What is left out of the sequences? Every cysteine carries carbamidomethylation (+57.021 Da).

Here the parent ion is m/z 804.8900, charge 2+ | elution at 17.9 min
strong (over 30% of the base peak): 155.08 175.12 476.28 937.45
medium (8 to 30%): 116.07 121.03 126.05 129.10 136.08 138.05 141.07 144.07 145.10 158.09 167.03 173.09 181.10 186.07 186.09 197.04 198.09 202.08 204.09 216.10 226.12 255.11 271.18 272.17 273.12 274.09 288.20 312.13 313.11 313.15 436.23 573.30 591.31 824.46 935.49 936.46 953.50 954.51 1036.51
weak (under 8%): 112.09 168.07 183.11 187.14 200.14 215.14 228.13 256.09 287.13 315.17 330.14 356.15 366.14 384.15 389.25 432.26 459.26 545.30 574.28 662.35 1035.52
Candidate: ATANSQVMGSAN[Deamidated]STLR (85%)
PTMs: deamidation on N12
Elemental formula: C63H109N21O26S
Source protein: G-protein coupled receptor family C group 5 member C (GPRC5C, Q9NQ84)
Organism: Homo sapiens
Neutral mass: 1607.765 Da
Residues the ladder does not order: A1-T2, A3-Q6, M8-S10
Peaks accounted for: 175.12 = y1 +R | 288.20 = y2 +L | 389.25 = y3 +T | 476.28 = y4 +S | 591.31 = y5 +N[Deamidated] | 662.35 = y6 +A | 937.45 = y9 +MGS | 1036.51 = y10 +V | 173.09 = b2 +AT | 158.09 = y1-NH3 | 271.18 = y2-NH3 | 459.26 = y4-NH3 | 573.30 = y5-H2O | 574.28 = y5-NH3 | 155.08 = b2-H2O | 226.12 = b3-H2O | 145.10 = a2 | 186.09 = AN internal | 187.14 = TL-CO internal | 198.09 = SQ-H2O internal | 200.14 = QV-CO internal | 202.08 = NS internal | 215.14 = TL internal | 216.10 = SQ internal | 228.13 = QV internal | 255.11 = ANS-H2O internal | 273.12 = ANS internal | 287.13 = TAN internal | 312.13 = NSQ-H2O internal | 315.17 = SQV internal | 330.14 = NSQ internal | 112.09 = immonium R-NH3

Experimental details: Sample source (organism): Homo sapiens. Conditions of this sample: material: urinary exosomes. Proteolytic enzyme: trypsin. The data were collected using HCD fragmentation.